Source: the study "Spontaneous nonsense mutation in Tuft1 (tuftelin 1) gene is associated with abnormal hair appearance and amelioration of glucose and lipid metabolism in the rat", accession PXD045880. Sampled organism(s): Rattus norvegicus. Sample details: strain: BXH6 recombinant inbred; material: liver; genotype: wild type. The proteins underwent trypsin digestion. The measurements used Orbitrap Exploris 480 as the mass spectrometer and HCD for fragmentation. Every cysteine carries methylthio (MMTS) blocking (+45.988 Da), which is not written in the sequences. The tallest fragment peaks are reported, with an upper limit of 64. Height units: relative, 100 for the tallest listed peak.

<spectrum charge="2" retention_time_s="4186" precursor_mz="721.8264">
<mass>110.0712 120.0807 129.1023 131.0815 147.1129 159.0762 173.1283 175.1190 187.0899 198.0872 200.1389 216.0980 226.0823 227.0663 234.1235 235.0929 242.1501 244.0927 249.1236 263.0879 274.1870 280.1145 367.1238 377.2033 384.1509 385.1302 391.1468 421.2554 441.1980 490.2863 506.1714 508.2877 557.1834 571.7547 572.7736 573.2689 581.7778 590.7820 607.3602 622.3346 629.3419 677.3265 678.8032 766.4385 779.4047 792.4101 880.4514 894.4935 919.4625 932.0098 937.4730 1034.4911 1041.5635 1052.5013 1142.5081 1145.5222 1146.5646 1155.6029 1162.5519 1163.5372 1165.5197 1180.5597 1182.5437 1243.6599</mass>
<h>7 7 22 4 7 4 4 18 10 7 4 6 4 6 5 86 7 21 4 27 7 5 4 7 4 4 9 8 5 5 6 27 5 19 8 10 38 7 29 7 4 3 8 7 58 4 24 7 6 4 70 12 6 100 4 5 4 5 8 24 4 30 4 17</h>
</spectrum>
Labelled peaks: 120.0807 imm. F, 131.0815 int(GT-CO), 159.0762 int(GT), 175.1190 y1, 198.0872 int(GTG-H2O), 216.0980 int(GTG), 235.0929 a2, 242.1501 int(LQ), 244.0927 int(QD), 263.0879 b2, 274.1870 y2, 391.1468 b3, 421.2554 y3, 506.1714 b4, 508.2877 y4, 581.7778 y11-H2O++, 590.7820 y11++, 607.3602 y5, 779.4047 y7, 880.4514 y8, 919.4625 y9-H2O, 937.4730 y9, 1034.4911 y10-H2O, 1052.5013 y10, 1162.5519 y11-H2O, 1163.5372 y11-NH3, 1180.5597 y11
Call: CLQDGTGDVSFVR
P(correct): 0.99
Also possible: n/a
Elemental formula: C59H95N17O21S2 | Calculated monoisotopic mass: 1441.6330 Da | Precursor error: +3.6 ppm | Bonds covered: 10 of 12 | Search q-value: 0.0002 | Precursor neutral mass: 1441.638 Da | Stretches of unproven order: C1-L2, G7-D8